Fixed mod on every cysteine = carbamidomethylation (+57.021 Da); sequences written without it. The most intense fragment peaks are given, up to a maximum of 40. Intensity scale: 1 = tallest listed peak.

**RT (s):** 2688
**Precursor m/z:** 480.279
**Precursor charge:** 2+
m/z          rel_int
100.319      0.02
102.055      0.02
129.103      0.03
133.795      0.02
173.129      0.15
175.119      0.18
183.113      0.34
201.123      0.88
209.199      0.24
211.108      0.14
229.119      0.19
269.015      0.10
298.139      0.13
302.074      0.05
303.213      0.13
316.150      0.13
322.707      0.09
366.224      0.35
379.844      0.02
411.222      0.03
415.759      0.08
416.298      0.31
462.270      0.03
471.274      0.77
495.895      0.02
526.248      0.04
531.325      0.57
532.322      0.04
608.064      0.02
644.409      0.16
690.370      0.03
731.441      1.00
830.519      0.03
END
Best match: EVSLDIKR (0.99)
Modifications: none; Share of listed intensity explained: 82%; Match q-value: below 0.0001; Protein: Small ribosomal subunit protein uS13 (rpsM, A0A3Q8C8L9); Neutral mass: 958.543 Da; Order taken from the database: none
Annotation: 102.055 = a1, 175.119 = y1, 201.123 = a2, 211.108 = b2-H2O, 229.119 = b2, 298.139 = b3-H2O, 303.213 = y2, 316.150 = b3, 322.707 = y5^2, 366.224 = y6^2, 411.222 = b4-H2O, 415.759 = y7^2, 416.298 = y3, 471.274 = p-H2O^2, 526.248 = b5-H2O, 531.325 = y4, 644.409 = y5, 731.441 = y6

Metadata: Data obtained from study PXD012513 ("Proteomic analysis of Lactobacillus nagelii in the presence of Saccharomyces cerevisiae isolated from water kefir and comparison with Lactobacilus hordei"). Sample conditions: organism: Liquorilactobacillus hordei; strain: TMW 1.1822; material: whole culture cells; treatment: none (single culture); time: 10 hour; medium: water kefir medium. Digest: trypsin. Peptides were fragmented with HCD and the spectra were recorded on Q Exactive HF.